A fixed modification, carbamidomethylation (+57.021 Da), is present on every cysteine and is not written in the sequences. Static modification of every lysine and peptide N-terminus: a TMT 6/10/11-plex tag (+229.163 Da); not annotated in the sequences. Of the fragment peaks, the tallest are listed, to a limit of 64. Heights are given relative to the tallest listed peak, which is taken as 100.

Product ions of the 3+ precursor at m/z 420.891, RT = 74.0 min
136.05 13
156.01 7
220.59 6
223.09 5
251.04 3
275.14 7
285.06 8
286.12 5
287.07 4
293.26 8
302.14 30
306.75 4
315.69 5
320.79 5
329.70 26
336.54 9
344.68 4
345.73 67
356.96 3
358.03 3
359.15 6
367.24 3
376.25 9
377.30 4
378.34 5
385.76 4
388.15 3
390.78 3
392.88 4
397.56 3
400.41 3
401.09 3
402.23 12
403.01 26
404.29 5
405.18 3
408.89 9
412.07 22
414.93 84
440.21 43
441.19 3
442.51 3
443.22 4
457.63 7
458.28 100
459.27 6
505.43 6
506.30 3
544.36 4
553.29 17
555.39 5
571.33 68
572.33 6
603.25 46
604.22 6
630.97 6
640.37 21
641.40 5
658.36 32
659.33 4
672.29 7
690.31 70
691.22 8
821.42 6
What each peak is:
mz,ion
156.01,y1
440.21,y3
603.25,y4
302.14,y4++
690.31,y5
345.73,y5++
359.15,b1
458.28,b2
571.33,b3
658.36,b4
329.70,b4++
821.42,b5
275.14,y2-H2O
336.54,y5-H2O++
640.37,b4-H2O
402.23,y6++ or b5-H2O++
553.29,b7++ or b3-H2O
414.93,prec-H2O+++
136.05,imm. Y
441.19,y3 M+1
459.27,b2 M+1
572.33,b3 M+1
604.22,y4 M+1
641.40,b4-H2O M+1
659.33,b4 M+1
691.22,y5 M+1
Interpretation: EVLSYFHH (99%)
Modified residues: only the fixed ones
Molecular formula: C57[13C]4H86N13[15N]O15
Cleavages seen: 6 of 7
Protein: Condensin-2 complex subunit G2 (NCAPG2, Q86XI2)
Neutral mass: 1259.651 Da
Stretches of unproven order: F6-H7

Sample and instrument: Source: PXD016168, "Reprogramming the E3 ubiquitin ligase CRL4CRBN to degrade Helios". Sample origin: Homo sapiens. The enzyme used for digestion was trypsin. Precursors were fragmented using CID; instrument: Orbitrap Fusion Lumos. Low-resolution MS/MS; allow 0.5 m/z on fragment masses.